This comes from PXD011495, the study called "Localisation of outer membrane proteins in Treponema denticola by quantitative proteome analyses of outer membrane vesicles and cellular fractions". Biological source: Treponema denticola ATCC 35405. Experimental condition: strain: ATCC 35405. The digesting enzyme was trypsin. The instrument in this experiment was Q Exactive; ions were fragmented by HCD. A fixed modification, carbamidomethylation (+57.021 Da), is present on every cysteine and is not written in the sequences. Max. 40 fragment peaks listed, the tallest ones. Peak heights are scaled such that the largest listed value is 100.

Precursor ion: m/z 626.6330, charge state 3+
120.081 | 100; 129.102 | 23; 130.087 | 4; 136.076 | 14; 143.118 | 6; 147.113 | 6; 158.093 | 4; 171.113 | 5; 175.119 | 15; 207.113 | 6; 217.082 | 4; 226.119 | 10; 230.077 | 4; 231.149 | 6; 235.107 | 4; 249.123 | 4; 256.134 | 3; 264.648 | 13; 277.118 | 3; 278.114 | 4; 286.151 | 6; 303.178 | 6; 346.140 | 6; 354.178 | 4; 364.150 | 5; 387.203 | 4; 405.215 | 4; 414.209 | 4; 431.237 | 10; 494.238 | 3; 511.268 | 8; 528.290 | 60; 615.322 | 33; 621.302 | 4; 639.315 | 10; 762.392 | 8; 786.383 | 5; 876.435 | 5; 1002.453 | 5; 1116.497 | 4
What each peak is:
ion	m/z
y1 +R	175.119
y2 +Q	303.178
y3 +Q	431.237
y4 +P	528.290
y4++	264.648
y5 +S	615.322
y6 +F	762.392
y7 +N	876.435
b3 +KFE	405.215
b5 +SF	639.315
b6 +F	786.383
b8 +TD	1002.453
b9 +N	1116.497
y1-NH3	158.093
y2-NH3	286.151
y3-NH3	414.209
y4-NH3	511.268
y4-NH3++	256.134
b3-H2O	387.203
b5-H2O	621.302
int(SF-CO)	207.113
int(ES)	217.082
int(PQ)	226.119
int(DN)	230.077
int(SF)	235.107
int(FT)	249.123
int(FE)	277.118
int(FES-H2O)	346.140
int(PQQ)	354.178
int(FES)	364.150
immonium F	120.081
First choice: KFESFFTDNFSPQQR
Match probability: 0.99
PTMs: none; Chemical formula: C86H120N22O26; Calculated monoisotopic mass: 1876.8744 Da; Mass error: +1.5 ppm; Bond coverage: 10 of 14; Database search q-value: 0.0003; From protein: Tetratricopeptide repeat protein (TDE_1372, Q73MY4); Protein positions: 154-168; Precursor neutral mass: 1876.877 Da; Order taken from the database: K1-E3, S4-F5, T7-D8